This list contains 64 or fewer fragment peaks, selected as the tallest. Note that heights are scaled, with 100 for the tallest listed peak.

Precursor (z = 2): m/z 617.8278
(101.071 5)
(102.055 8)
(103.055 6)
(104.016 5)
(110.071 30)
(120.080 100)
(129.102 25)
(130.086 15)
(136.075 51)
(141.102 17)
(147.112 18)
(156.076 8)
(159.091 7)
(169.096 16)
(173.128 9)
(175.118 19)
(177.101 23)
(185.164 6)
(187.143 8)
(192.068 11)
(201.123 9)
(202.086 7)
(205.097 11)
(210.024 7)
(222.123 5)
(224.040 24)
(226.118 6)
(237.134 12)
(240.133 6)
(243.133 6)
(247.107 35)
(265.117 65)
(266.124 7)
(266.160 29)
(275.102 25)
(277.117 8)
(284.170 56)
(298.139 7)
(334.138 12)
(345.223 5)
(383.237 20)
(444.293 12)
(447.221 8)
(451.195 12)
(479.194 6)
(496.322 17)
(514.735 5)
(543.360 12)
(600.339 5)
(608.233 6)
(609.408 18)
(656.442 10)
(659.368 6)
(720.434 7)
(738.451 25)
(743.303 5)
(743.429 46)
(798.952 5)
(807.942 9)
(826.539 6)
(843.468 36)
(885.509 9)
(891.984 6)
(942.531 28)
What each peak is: 147.112 [y(1)]; 284.170 [y(2)]; 383.237 [y(3)]; 496.322 [y(4)]; 609.408 [y(5)]; 738.451 [y(6)]; 885.509 [y(7)]; 942.531 [y(8)]; 129.102 [y(1)-18]; 130.086 [y(1)-17]; 266.160 [y(2)-18]; 720.434 [y(6)-18]; 275.102 [b(2)-18]; 479.194 [b(4)-18]; 608.233 [b(5)-18]; 102.055 [a(1)]; 265.117 [a(2)]; 177.101 [internal GF-28]; 205.097 [internal GF]; 237.134 [internal VH]; 243.133 [internal EL]; 277.117 [internal FE]; 334.138 [internal GFE]; 447.221 [internal GFEL]; 110.071 [H immonium]; 120.080 [F immonium]; 136.075 [Y immonium]
Match: EYGFELLVHK
Conf.: confident
Elemental formula: C59H87N13O16
Cleavages seen: 8 of 9
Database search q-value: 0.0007
Stretches of unproven order: E1-Y2

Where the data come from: Digestion protease: trypsin. Which instrument? Q Exactive HF.